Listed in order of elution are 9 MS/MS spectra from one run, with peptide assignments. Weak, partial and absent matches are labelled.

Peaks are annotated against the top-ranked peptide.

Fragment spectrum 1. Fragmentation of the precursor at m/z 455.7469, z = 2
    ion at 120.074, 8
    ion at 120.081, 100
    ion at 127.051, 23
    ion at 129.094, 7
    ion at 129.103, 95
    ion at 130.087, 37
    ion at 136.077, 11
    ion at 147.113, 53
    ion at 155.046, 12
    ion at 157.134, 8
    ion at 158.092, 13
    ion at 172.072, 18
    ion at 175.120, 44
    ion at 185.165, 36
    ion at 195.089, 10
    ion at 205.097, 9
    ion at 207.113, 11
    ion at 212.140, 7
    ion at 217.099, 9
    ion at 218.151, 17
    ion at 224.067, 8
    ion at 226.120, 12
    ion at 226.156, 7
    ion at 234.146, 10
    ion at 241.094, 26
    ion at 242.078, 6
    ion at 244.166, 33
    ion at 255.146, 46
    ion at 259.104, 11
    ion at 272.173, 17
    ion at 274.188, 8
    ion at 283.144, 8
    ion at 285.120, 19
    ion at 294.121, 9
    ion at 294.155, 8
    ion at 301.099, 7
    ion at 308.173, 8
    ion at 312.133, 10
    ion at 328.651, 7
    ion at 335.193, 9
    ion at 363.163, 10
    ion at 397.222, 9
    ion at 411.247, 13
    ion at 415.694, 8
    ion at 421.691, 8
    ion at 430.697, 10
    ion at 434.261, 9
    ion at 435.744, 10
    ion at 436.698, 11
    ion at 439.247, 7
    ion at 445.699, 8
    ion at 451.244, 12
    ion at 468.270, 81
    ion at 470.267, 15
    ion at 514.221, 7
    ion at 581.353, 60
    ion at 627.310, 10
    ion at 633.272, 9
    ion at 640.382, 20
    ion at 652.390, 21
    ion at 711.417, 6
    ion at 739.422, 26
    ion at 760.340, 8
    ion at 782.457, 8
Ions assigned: y1 +R (175.12), y2 +V (274.19), y3 +H (411.25), y4 +G (468.27), y5 +I (581.35), y6 +A (652.39), y7 +S (739.42), b2 +GN (172.07), b3 +S (259.10), y1-NH3 (158.09), y4-NH3 (451.24), b2-NH3 (155.05), b3-H2O (241.09), b3-NH3 (242.08), b4-H2O (312.13), internal-GHV (294.16), internal-IGH (308.17)
Plausible peptides:
1. GNSAIGHVR - very high
Bonds covered: 7 of 8
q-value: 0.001
Precursor neutral mass: 909.479 Da

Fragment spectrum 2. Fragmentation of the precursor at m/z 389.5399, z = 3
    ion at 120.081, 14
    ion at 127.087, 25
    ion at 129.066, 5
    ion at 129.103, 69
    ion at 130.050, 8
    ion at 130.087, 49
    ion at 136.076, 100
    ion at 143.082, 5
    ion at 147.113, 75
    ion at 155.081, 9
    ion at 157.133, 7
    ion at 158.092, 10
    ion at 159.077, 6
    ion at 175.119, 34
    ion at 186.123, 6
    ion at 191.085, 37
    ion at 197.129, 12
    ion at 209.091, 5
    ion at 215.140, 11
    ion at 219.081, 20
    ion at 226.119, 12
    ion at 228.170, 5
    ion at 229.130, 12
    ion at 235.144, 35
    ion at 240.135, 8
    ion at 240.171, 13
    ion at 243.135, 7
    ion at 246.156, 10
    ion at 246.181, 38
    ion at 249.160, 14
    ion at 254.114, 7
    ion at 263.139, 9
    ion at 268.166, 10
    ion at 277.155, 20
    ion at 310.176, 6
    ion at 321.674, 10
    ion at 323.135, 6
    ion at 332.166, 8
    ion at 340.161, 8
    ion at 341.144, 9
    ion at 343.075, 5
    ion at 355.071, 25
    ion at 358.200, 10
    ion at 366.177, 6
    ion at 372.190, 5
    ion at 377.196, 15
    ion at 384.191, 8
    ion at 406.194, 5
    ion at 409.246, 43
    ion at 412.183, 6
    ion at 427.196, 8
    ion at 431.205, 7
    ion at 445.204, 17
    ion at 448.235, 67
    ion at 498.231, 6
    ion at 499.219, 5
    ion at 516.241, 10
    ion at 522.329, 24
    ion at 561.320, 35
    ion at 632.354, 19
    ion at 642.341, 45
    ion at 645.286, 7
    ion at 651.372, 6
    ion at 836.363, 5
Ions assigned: y1 +K (147.11), y2 +V (246.18), y3 +Y (409.25), y4 +I (522.33), y5 +E (651.37), b4 (445.20), b5 +A (516.24), b6 +E (645.29), y1-H2O (129.10), y1-NH3 (130.09), y2-H2O (228.17), b2-NH3 (226.12), b3-H2O (340.16), b3-NH3 (341.14), b4-H2O (427.20), b5-H2O (498.23), b5-NH3 (499.22), internal-EIY (406.19), Y immonium (136.08)
Plausible peptides:
1. NKDSAEIYVK - very high
Bonds covered: 6 of 9
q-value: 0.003
Precursor neutral mass: 1165.598 Da

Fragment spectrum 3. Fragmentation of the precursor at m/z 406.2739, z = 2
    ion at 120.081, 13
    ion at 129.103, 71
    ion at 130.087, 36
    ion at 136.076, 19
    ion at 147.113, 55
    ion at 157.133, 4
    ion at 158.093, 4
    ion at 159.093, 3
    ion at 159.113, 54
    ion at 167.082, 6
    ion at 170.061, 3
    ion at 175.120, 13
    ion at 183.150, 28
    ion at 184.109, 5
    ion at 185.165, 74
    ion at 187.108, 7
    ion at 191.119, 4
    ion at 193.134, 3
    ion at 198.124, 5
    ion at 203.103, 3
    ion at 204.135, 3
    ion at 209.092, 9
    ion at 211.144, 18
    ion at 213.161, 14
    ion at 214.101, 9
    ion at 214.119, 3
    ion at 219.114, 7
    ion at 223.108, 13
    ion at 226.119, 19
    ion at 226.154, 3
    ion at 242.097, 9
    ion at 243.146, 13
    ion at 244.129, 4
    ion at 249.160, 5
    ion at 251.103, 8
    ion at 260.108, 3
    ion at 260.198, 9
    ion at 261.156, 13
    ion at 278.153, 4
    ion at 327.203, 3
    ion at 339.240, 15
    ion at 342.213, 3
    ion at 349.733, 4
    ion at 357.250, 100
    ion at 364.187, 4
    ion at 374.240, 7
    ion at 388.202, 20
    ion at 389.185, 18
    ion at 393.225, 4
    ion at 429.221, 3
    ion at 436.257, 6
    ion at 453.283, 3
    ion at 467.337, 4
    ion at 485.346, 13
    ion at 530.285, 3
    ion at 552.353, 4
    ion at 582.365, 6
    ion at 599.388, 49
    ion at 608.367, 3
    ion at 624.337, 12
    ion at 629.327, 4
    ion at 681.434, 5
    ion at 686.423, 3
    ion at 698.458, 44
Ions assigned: y1 +K (147.11), y2 +I (260.20), y3 +P (357.25), y4 +K (485.35), y5 +N (599.39), y6 +V (698.46), y6++ (349.73), b2 +IV (213.16), b3 +N (327.20), b5 +KP (552.35), y1-H2O (129.10), y1-NH3 (130.09), y3-H2O (339.24), y4-H2O (467.34), y5-NH3 (582.37), y6-NH3 (681.43), a2 (185.17), internal-PI-CO (183.15), internal-PI (211.14), internal-VN (214.12), internal-KP (226.15), internal-NK (243.15), internal-VNK (342.21), internal-NKPI (453.28)
Plausible peptides:
1. IVNKPIK - moderate
2. LVNKPLK - very low
I/L variants: identical fragment masses.
Precursor neutral mass: 810.533 Da

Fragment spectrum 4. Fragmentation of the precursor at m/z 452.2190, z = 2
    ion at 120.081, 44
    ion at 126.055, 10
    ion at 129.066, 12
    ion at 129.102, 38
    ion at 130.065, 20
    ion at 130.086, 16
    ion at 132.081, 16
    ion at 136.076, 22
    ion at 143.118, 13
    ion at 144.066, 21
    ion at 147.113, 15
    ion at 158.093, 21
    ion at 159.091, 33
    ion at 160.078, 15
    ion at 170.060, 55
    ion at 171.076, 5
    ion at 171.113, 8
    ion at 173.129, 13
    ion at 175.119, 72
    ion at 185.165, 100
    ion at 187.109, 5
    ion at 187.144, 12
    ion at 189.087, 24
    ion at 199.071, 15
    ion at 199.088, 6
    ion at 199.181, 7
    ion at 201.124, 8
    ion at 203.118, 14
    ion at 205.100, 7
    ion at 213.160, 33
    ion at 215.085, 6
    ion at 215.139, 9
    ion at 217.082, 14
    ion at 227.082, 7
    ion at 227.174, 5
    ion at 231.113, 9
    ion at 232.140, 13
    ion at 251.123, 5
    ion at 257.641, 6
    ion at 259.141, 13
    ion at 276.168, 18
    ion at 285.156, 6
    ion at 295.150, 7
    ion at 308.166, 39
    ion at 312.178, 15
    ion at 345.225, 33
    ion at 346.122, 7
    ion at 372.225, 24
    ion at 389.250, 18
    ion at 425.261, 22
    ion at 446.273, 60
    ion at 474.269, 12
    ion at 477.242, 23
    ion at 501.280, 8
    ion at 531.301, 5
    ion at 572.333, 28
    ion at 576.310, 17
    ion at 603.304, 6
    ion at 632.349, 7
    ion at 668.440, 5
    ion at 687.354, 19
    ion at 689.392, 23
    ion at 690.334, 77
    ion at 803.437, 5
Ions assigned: y1 +R (175.12), y2 +H (312.18), y3 +L (425.26), y4 +F (572.33), y5 +D (687.35), b2 +DT (217.08), y1-NH3 (158.09), y2-NH3 (295.15), b2-H2O (199.07), a2 (189.09), F immonium (120.08)
Plausible peptides:
1. DTDFLHR - very high
Bonds covered: 5 of 6
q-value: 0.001
Precursor neutral mass: 902.423 Da

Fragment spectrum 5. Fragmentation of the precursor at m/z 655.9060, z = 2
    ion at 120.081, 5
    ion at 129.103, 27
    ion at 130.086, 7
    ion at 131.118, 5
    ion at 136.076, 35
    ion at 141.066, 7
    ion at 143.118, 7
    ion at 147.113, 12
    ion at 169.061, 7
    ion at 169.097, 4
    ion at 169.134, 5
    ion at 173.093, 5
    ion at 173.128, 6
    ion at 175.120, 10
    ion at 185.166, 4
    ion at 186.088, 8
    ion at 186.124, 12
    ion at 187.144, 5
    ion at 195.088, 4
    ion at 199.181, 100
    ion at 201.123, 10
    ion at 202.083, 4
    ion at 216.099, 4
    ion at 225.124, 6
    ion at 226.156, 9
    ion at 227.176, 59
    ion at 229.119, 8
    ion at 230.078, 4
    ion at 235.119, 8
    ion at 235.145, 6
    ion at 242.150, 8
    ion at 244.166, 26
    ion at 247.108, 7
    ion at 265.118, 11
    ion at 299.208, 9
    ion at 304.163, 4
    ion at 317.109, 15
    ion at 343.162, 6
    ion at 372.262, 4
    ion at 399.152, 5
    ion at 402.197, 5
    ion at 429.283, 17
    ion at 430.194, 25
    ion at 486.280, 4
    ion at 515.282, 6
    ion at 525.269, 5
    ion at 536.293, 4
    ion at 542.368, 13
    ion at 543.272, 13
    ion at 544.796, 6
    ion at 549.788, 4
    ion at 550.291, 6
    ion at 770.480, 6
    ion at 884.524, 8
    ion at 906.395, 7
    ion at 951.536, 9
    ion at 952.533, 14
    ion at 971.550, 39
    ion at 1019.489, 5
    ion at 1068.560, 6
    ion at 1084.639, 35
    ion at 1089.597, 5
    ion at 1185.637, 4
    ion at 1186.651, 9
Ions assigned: y1 +K (147.11), y2 +P (244.17), y3 +K (372.26), y4 +G (429.28), y5 +L (542.37), y7 +DI (770.48), y8 +N (884.52), y9 +S (971.55), y9++ (486.28), y10 +I (1084.64), b2 +LI (227.18), y1-H2O (129.10), y1-NH3 (130.09), y2-H2O (226.16), a2 (199.18), internal-IS-CO (173.13), internal-GK (186.12), internal-IS (201.12), internal-SN (202.08), internal-DI (229.12), internal-ND (230.08), internal-LGK (299.21), internal-SND (317.11), internal-NDI (343.16), internal-ISND (430.19)
Plausible peptides:
1. LIISNDILGKPK - very high
Bonds covered: 9 of 11
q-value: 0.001
Precursor neutral mass: 1309.797 Da

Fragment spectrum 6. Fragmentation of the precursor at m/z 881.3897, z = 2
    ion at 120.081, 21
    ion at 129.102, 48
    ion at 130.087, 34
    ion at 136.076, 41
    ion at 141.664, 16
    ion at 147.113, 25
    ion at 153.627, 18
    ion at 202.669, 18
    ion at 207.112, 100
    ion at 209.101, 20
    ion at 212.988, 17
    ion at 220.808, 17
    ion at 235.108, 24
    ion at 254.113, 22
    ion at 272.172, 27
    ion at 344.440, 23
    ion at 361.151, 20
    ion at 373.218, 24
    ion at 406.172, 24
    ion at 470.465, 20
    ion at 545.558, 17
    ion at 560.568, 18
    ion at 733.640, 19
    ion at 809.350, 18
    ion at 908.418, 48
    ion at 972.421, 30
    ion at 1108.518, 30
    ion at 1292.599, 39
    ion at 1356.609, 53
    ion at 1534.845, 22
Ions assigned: y2 +PR (272.17), y3 +T (373.22), y7 (809.35), y12 (1356.61), b2 +SF (235.11), b4 +GN (406.17), a2 (207.11), F immonium (120.08), Y immonium (136.08)
Plausible peptides:
1. SFGNPSSLYSM(ox)SDTPR - high
Bonds covered: 5 of 15
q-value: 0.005
Precursor neutral mass: 1760.765 Da

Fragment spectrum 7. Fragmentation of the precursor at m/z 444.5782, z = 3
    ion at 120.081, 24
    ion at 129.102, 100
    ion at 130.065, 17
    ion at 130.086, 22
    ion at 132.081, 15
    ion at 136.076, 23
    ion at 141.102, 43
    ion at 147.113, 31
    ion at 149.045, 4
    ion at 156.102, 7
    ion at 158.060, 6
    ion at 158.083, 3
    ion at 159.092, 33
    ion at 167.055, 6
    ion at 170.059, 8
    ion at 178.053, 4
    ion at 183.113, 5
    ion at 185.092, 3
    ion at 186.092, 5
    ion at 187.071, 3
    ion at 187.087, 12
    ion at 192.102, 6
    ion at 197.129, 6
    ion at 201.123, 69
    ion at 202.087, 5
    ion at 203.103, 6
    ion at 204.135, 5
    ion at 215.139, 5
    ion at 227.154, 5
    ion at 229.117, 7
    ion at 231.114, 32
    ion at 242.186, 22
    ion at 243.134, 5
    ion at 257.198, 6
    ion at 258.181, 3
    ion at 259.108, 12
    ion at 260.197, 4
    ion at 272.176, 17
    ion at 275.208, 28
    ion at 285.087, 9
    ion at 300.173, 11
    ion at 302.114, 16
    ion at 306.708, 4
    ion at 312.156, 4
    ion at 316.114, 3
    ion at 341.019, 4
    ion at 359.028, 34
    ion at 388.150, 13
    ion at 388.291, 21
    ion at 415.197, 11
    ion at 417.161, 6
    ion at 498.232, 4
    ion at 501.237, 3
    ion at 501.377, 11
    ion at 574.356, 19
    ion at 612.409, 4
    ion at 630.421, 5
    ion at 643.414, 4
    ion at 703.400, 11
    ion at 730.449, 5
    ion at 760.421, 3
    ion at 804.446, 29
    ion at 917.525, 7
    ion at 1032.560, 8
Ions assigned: y1 +K (147.11), y2 +K (275.21), y3 +L (388.29), y5 +GE (574.36), y6 +E (703.40), y7 +T (804.45), y8 +I (917.53), y9 +D (1032.56), b2 +LW (300.17), b3 +D (415.20), y1-H2O (129.10), y1-NH3 (130.09), y2-H2O (257.20), y2-NH3 (258.18), a2 (272.18), internal-EGE (316.11), internal-TEGE (417.16), W immonium (159.09)
Plausible peptides:
1. LWDITEGELKK - very high
Bonds covered: 8 of 10
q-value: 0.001
Precursor neutral mass: 1330.713 Da

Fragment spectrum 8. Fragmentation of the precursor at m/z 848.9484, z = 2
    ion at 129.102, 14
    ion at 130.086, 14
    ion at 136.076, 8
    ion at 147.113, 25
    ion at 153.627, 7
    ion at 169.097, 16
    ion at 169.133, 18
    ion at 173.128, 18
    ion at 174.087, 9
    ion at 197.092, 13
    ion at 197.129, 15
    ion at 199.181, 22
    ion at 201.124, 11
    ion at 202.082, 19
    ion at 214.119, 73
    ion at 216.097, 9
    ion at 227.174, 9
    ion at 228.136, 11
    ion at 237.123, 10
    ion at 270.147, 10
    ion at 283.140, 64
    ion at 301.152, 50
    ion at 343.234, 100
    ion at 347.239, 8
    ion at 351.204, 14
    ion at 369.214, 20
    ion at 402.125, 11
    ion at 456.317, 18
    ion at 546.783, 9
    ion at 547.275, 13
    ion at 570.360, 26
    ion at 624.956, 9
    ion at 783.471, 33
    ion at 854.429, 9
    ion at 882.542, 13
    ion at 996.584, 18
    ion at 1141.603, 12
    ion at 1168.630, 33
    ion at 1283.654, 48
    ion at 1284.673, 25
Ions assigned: y1 +K (147.11), y3 +PV (343.23), y4 +L (456.32), y5 +N (570.36), y7 +NV (783.47), y8 +V (882.54), y9 +N (996.58), y11 +GD (1168.63), y12 +D (1283.65), b2 +VN (214.12), b3 +S (301.15), y1-H2O (129.10), y1-NH3 (130.09), b2-NH3 (197.09), b3-H2O (283.14), internal-PV-CO (169.13), internal-SI-CO (173.13), internal-NS-CO (174.09), internal-PV (197.13), internal-SI (201.12), internal-NS (202.08), internal-NL (228.14), internal-DGDN (402.13)
Plausible peptides:
1. VNSIDGDNVNVNLPVK - very high
Bonds covered: 11 of 15
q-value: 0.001
Precursor neutral mass: 1695.882 Da

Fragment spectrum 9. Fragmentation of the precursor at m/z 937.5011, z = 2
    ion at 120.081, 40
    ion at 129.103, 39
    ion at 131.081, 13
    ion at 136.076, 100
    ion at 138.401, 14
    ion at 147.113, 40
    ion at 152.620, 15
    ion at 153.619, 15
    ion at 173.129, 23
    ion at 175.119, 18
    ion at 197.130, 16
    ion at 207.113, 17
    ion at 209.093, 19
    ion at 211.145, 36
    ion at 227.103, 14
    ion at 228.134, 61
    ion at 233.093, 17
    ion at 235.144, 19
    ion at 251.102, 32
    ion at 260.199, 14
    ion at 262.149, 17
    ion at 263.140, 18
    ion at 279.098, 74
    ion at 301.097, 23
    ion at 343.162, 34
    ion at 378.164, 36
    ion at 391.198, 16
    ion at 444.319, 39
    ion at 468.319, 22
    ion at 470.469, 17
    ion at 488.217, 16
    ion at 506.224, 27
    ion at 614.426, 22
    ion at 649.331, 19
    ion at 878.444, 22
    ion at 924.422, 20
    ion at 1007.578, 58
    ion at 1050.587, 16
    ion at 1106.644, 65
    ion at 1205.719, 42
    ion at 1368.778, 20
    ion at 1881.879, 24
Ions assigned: y1 +K (147.11), y2 +L (260.20), y4 +AL (444.32), y6 +GI (614.43), y9 +TEY (1007.58), y10 +V (1106.64), y11 +V (1205.72), y12 +Y (1368.78), b2 +YD (279.10), b3 +V (378.16), b4 +Q (506.22), y1-H2O (129.10), b4-H2O (488.22), a2 (251.10), internal-VQ (228.13), internal-YV-CO (235.14), internal-YV (263.14), internal-DVQ (343.16), internal-VQY (391.20), Y immonium (136.08)
Plausible peptides:
1. YDVQYVVTEYGIALLK - very high
Bonds covered: 10 of 15
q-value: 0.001
Precursor neutral mass: 1872.988 Da

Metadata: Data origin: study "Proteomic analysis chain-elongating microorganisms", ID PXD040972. Recorded for this sample: organism: Clostridium kluyveri-dominated enrichment culture; material: cell pellet; medium: mineral medium. Proteins were cut into peptides with trypsin. Acquisition: HCD on Q Exactive.